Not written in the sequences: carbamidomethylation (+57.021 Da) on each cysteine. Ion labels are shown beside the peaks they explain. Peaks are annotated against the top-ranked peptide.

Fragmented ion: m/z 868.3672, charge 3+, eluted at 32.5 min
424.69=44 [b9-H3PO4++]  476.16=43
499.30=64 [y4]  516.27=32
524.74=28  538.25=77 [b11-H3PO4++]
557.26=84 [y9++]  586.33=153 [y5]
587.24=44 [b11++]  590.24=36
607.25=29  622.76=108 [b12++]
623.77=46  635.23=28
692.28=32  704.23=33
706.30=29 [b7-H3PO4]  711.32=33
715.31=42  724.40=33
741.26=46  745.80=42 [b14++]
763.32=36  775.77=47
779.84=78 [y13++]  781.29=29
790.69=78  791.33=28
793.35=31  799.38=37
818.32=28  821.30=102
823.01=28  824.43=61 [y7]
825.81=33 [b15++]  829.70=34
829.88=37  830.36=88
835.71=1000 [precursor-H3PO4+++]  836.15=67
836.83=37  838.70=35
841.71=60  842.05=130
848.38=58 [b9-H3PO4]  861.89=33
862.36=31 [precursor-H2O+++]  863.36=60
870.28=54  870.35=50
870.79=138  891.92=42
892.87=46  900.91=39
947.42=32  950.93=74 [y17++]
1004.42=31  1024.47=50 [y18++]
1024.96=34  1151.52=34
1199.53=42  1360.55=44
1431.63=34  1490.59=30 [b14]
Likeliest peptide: HS[Phospho]GGHFTAAVQAMDCETHSPQVR
Confidence in the match: 98%
Could also be: n/a
Mods: phosphorylation on S2
Chemical formula: C104H160N35O38PS2
Mass error: -1.7 ppm
Share of listed intensity explained: 49%
Bonds covered: 10 of 22
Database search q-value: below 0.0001
Neutral mass: 2602.080 Da
Order taken from the database: H1-H5, T7-V10, M13-D14, T17-H18, P20-R23

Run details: The sample originates from Homo sapiens. The proteins had been digested by trypsin. Acquisition was done on autoflex.